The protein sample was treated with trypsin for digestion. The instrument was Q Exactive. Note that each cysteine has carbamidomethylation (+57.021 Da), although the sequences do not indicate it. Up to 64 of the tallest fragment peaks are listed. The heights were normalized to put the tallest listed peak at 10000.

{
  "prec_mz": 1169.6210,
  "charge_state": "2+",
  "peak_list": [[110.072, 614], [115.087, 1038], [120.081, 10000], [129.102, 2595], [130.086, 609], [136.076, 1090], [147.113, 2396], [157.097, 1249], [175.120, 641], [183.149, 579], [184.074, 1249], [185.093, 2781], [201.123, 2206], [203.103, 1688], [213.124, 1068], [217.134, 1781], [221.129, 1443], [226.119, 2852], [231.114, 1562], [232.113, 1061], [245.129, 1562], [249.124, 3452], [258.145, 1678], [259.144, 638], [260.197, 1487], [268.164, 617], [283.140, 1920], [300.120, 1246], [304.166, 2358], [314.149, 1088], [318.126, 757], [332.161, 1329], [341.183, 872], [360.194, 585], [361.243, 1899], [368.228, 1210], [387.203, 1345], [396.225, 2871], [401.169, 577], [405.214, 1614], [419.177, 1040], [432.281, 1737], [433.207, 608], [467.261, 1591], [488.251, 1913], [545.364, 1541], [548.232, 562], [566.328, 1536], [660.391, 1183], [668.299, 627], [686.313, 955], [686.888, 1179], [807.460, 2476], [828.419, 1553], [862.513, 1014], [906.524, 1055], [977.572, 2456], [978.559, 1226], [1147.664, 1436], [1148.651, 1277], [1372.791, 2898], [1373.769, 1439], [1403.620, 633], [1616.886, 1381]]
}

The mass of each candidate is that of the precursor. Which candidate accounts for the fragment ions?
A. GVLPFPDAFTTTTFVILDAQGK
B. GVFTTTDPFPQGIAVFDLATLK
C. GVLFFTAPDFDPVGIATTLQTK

GVFTTTDPFPQGIAVFDLATLK, listed as B. Count the b and y ions that match: 2 for A, 16 for B and 2 for C.

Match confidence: very strong, 99%
Interpreted peaks: {"147.113": "y1+ +K", "260.197": "y2+ +L", "361.243": "y3+ +T", "432.281": "y4+ +A", "545.364": "y5+ +L", "660.391": "y6+ +D", "807.460": "y7+ +F", "906.524": "y8+ +V", "977.572": "y9+ +A", "1147.664": "y11+ +GI", "1372.791": "y13+ +PQ", "686.888": "y13++", "1616.886": "y15+ +PF", "157.097": "b2+ +GV", "304.166": "b3+ +F", "405.214": "b4+ +T", "130.086": "y1-NH3+", "387.203": "b4-H2O+", "488.251": "b5-H2O+", "129.102": "a2+", "185.093": "int TT-H2O", "203.103": "int TT", "217.134": "int PF-CO", "221.129": "int FT-CO", "226.119": "int PQ", "231.114": "int FT-H2O", "245.129": "int PF", "249.124": "int FT", "283.140": "int PQG", "396.225": "int PQGI", "419.177": "int TTTD", "433.207": "int AVFD", "467.261": "int PQGIA", "566.328": "int PQGIAV", "120.081": "F immonium"}